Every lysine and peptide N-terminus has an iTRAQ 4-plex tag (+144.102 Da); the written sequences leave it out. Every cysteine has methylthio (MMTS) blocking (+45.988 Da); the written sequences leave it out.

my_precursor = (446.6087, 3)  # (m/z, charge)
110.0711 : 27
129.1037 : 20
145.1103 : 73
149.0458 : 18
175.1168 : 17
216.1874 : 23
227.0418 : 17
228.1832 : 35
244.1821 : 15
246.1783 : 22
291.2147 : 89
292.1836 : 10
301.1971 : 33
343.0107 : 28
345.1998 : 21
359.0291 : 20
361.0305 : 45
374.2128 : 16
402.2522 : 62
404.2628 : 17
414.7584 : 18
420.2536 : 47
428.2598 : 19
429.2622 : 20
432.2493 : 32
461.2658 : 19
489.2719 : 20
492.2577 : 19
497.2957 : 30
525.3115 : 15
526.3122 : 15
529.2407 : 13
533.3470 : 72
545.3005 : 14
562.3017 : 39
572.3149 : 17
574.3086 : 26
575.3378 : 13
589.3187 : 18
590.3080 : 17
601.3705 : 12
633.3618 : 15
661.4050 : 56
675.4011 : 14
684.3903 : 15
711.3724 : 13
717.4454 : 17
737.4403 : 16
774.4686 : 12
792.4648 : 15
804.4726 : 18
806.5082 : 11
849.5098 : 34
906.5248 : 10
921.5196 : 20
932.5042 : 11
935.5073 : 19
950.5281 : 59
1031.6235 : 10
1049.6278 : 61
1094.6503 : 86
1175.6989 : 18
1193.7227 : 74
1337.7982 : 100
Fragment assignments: [(291.21, "y1 +K"), (420.25, "y2 +E"), (533.35, "y3 +L"), (497.30, "y6²⁺ +GMK"), (1094.65, "y7 +T"), (244.18, "b1 +V"), (402.25, "b3 +TG"), (461.27, "internal-GMK"), (145.11, "cleaved tag")]
Top candidate: VTGMKLEK
Match probability: 0.99
Lower-ranked matches: none
Modified residues: only the fixed ones
Chemical formula: C51[13C]9H108N13[15N]3O15S
Calculated monoisotopic mass: 1336.8114 Da
Error: -5.3 ppm
Intensity explained: 27%
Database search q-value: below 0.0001
Source protein: PepSY domain-containing protein (DN052_11895, A0A2W1KFE5)
Residues: 84-91
Protein's organism: Acidithiobacillus ferrooxidans
Residues the ladder does not order: M4-K5

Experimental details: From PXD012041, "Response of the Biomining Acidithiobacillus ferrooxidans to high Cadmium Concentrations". Species sampled: Acidithiobacillus ferrooxidans ATCC 53993. Experimental condition: strain: ATCC 53993; material: cells; itraq mix: control (114), adapted to 100 mM CdSO4 (115), 60 min shock in 75 mM CdSO4 (116). Digestion protease: trypsin. MS/MS acquired on TripleTOF 5600.